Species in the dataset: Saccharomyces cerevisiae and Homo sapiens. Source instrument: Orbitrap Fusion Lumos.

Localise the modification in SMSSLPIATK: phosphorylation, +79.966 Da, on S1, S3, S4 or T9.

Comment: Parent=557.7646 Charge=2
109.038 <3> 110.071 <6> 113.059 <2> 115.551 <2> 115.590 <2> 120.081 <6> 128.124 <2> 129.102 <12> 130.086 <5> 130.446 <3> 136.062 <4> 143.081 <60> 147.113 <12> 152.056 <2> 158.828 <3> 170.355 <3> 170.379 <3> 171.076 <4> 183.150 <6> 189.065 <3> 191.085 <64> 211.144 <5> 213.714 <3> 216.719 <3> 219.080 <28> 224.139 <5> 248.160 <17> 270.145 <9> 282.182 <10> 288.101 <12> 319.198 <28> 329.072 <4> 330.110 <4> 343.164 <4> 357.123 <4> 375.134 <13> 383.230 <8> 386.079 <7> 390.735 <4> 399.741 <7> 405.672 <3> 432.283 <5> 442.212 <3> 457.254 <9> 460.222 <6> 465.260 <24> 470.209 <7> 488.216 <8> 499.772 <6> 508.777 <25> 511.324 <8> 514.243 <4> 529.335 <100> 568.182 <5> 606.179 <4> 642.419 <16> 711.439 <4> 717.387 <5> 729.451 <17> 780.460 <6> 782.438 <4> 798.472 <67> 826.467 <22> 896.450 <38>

Localization to S3 is in line with b3 at 386.079 and y7 at 729.451; localization to S4 is not. Placement on S3 fits b2 at 219.080, y9^2+ at 514.243 and y8 at 896.450; placement on S1 does not. For y2 at 248.160, y3 at 319.198 and y5 at 529.335, S3 gives a match and placement on T9 gives none. With the modification at S3, the peptide reads SMS(ph)SLPIATK.

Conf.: 99%
Assigned peaks: 129.10 [y1-H2O], 130.09 [y1-NH3], 147.11 [y1], 183.15 [internal LP-CO], 191.09 [a2], 211.14 [internal LP], 219.08 [b2], 248.16 [y2], 282.18 [internal PIA], 288.10 [b3-H3PO4], 319.20 [y3], 375.13 [b4-H3PO4], 383.23 [internal PIAT], 386.08 [b3], 399.74 [y8-H3PO4^2+], 432.28 [y4], 465.26 [y9-H3PO4^2+], 488.22 [b5-H3PO4], 508.78 [p-H3PO4^2+], 511.32 [y5-H2O], 514.24 [y9^2+], 529.34 [y5], 568.18 [b5-H2O], 642.42 [y6], 711.44 [y7-H2O], 729.45 [y7], 798.47 [y8-H3PO4], 896.45 [y8]